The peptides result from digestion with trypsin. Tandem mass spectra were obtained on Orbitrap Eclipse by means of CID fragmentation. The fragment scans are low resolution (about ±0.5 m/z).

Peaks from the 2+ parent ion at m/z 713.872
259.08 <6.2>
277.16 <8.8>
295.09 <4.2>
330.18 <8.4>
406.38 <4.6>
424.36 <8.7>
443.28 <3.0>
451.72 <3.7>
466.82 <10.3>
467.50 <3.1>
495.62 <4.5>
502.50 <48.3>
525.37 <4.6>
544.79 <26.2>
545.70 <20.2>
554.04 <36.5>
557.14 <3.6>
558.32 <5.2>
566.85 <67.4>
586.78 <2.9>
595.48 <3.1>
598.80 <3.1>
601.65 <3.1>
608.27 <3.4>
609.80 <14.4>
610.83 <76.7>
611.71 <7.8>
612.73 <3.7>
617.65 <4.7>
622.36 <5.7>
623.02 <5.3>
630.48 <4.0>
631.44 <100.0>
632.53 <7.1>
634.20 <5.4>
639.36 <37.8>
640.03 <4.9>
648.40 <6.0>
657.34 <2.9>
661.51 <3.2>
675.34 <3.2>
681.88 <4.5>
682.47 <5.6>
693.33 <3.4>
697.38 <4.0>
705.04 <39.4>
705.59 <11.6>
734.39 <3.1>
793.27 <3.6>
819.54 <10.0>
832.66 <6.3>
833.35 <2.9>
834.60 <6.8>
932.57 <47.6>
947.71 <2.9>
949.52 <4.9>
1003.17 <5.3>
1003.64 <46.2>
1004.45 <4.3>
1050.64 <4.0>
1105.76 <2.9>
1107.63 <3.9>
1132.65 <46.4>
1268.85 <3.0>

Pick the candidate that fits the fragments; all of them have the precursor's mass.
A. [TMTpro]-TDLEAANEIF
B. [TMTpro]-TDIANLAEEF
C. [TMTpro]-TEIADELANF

Selected: B, [TMTpro]-TDIANLAEEF.

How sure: 99%
Fragment assignments:
- 277.16: y2-H2O
- 295.09: y2
- 406.38: b1
- 424.36: y3
- 608.27: y5
- 705.04: p-H2O++
- 819.54: b5
- 932.57: b6
- 1003.64: b7
- 1132.65: b8